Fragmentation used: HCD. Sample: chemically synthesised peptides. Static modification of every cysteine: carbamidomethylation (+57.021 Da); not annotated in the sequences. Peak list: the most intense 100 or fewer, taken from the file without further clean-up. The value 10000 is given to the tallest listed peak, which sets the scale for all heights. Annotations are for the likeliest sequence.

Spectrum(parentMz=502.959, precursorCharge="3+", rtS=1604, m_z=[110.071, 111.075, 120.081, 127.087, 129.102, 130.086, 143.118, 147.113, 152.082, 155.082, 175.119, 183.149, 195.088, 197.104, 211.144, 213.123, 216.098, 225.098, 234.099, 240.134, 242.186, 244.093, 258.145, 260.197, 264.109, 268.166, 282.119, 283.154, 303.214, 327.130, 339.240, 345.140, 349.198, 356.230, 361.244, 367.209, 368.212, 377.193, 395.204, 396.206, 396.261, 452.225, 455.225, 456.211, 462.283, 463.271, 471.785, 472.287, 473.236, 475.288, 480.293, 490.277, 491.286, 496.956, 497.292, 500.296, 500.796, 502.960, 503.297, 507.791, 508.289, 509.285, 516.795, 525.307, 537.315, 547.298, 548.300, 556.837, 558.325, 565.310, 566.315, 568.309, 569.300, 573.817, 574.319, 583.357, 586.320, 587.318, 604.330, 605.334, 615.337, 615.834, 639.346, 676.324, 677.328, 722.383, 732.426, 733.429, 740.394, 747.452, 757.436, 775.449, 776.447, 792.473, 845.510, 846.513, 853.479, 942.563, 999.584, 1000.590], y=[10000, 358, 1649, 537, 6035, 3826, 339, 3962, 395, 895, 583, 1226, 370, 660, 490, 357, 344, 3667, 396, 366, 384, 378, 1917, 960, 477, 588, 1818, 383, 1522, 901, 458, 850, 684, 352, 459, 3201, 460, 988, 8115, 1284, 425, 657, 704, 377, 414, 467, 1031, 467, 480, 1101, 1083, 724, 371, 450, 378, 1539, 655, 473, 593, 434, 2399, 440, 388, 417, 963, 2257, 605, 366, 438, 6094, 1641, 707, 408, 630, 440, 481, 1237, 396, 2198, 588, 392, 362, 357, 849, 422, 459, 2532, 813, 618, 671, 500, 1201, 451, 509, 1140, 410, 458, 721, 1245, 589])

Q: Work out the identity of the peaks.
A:
y1 +K 147.113
y2 +I 260.197
y3 +T 361.244
y4 +N 475.288
y5 +E 604.330
y6 +K 732.426
y7 +L 845.510
y8 +P 942.563
y8(2+) 471.785
y9 +G 999.584
y9(2+) 500.296
y10(2+) +I 556.837
b2 +HS 225.098
b3 +G 282.119
b4 +L 395.204
b5 +I 508.289
b6 +G 565.310
b8 +PL 775.449
b10(2+) +KE 516.795
b11(2+) +N 573.817
y1-H2O 129.102
y1-NH3 130.086
y2-H2O 242.186
y5-H2O 586.320
y8-NH3(2+) 463.271
b3-H2O 264.109
b4-H2O 377.193
b5-H2O 490.277
b6-H2O 547.298
b8-H2O 757.436
b10-H2O(2+) 507.791
b12-H2O(2+) 615.337
a2 197.104
a4 367.209
a5 480.293
a6 537.315
a8 747.452
parent-H2O(3+) 496.956
parent(3+) 502.960
internal GP-CO 127.087
internal GP 155.082
internal PL-CO 183.149
internal PL 211.144
internal NT 216.098
internal KE-H2O 240.134
internal EN 244.093
internal KE 258.145
internal IGP 268.166
internal ENT-H2O 327.130
internal PLK 339.240
internal ENT 345.140
internal GPLK 396.261
internal KENT 473.236
imm. H 110.071
imm. H+i 111.075
a4+i 368.212
b4+i 396.206
y8(2+)+i 472.287
parent-H2O(3+)+i 497.292
y9(2+)+i 500.796
parent(3+)+i 503.297
b6-H2O+i 548.300
b6+i 566.315
b11(2+)+i 574.319
y5-H2O+i 587.318
y5+i 605.334
b12-H2O(2+)+i 615.834
y6+i 733.429
b8+i 776.447
y7+i 846.513
y9+i 1000.590

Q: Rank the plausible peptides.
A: HSGLIGPLKENTIK (prob. 99%)

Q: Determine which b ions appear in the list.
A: b2, b3, b4, b5, b6, b8, b10 and b11.

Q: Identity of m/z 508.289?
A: That's b5 at m/z 508.289, in other words the first 5 residues (HSGLI), charge 1+.